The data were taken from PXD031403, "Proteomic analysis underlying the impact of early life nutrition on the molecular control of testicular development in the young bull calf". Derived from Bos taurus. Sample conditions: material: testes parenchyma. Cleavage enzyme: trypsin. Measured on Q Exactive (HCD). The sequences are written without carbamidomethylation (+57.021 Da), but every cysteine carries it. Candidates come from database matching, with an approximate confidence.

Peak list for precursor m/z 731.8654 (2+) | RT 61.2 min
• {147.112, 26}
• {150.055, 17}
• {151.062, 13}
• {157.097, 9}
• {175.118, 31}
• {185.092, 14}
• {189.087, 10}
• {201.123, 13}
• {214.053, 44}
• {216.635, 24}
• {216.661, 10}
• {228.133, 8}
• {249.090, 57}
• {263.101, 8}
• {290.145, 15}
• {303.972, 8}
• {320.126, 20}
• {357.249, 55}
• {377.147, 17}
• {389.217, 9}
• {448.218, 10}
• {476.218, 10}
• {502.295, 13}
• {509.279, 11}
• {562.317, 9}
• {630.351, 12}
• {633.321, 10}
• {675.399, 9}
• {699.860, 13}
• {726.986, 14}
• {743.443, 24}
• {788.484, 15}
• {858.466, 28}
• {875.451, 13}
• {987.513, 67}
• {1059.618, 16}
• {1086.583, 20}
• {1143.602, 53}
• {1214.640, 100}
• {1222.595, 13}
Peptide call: TM(ox)AGVEDLQLVDR
Conf.: very high, 99%
Not ruled out: nothing close
Modifications: oxidation on M2
Formula: C60H103N17O23S
Calculated monoisotopic mass: 1461.7133 Da
Precursor error: +2.0 ppm
Share of listed intensity explained: 60%
Bond coverage: 11 of 12
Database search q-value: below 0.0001
Residues the ladder does not order: T1-M2
Labelled peaks:
175.118: y1
290.145: y2
389.217: y3
502.295: y4
630.351: y5
743.443: y6
858.466: y7
987.513: y8
1086.583: y9
1143.602: y10
1214.640: y11
249.090: b2
320.126: b3
377.147: b4
476.218: b5
185.092: b2-CH4SO
699.860: precursor-CH4SO++
157.097: int GV
228.133: int AGV